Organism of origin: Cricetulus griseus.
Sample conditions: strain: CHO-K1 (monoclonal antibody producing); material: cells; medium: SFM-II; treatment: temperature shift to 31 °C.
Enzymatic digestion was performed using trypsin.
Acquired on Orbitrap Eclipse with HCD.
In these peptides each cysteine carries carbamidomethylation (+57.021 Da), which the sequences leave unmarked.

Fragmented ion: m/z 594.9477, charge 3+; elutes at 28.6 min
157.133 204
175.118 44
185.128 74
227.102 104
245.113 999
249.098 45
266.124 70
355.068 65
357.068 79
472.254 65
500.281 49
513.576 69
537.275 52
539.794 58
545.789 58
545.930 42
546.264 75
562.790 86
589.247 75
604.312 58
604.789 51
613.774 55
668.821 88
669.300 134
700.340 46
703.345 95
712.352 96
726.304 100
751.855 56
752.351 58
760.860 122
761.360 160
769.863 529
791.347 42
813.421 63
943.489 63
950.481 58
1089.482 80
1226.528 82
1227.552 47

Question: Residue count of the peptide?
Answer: It has 15 residues.

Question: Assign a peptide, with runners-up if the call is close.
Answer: ALQHSYLHKEESDPE
ID confidence: 99%
Alternatives: none

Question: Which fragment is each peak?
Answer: a2 157.133, b2 185.128, y2-H2O 227.102, y2 245.113, internal-QH 266.124, b5 537.275, b9++ 539.794, b10++ 604.312, b6 700.340, b12-H2O++ 703.345, b12++ 712.352, b13-H2O++ 760.860, b13-H2O++ iso1 761.360, b13++ 769.863, y13-NH3++ 791.347, b7 813.421, b8 950.481